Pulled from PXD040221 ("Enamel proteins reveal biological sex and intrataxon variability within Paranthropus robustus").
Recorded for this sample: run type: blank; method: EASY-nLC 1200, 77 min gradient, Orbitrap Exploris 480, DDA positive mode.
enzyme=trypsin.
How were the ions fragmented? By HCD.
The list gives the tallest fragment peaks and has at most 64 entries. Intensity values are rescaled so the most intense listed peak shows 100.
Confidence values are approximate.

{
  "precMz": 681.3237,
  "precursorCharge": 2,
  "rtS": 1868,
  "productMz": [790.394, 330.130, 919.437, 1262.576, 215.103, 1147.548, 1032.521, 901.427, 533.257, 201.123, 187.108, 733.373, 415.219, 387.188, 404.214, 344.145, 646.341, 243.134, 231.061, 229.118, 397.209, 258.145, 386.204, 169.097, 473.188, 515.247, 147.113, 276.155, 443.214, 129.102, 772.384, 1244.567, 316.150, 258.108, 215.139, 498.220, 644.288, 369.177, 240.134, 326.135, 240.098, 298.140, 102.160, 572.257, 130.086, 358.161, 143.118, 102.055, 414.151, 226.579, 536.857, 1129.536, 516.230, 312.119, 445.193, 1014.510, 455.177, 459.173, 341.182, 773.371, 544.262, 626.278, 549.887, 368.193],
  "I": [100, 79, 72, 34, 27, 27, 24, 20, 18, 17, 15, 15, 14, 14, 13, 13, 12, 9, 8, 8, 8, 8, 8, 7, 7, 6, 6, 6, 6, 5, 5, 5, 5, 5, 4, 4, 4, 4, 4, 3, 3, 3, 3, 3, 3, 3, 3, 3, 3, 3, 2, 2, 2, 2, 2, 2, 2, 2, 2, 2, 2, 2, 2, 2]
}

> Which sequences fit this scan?
VDDLEGSLEQEK
Confidence: 99%

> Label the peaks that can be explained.
imm E at 102.055, y1-H2O at 129.102, y1-NH3 at 130.086, y1 at 147.113, a2 at 187.108, int(SL) at 201.123, b2 at 215.103, int(LE-CO) at 215.139, int(DL) at 229.118, int(DD) at 231.061, int(EQ-H2O) at 240.098, int(LE) at 243.134, int(EQ) at 258.108, y2-H2O at 258.145, y2 at 276.155, b3-H2O at 312.119, b3 at 330.130, int(DDL) at 344.145, int(DLE) at 358.161, y3-H2O at 386.204, y3-NH3 at 387.188, y3 at 404.214, a4 at 415.219, b4 at 443.214, int(DDLE) at 473.188, y4-H2O at 515.247, y4-NH3 at 516.230, y4 at 533.257, a5 at 544.262, b5 at 572.257, y5 at 646.341, y6 at 733.373, y7-H2O at 772.384, y7-NH3 at 773.371, y7 at 790.394, y8-H2O at 901.427, y8 at 919.437, y9-H2O at 1014.510, y9 at 1032.521, y10-H2O at 1129.536, y10 at 1147.548, y11-H2O at 1244.567, y11 at 1262.576

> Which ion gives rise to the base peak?
What appears at m/z 790.394 is y7, namely the last 7 residues (GSLEQEK), charge 1+.

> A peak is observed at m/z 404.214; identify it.
Peak m/z 404.214 -> y3: the last 3 residues (QEK), charge 1+.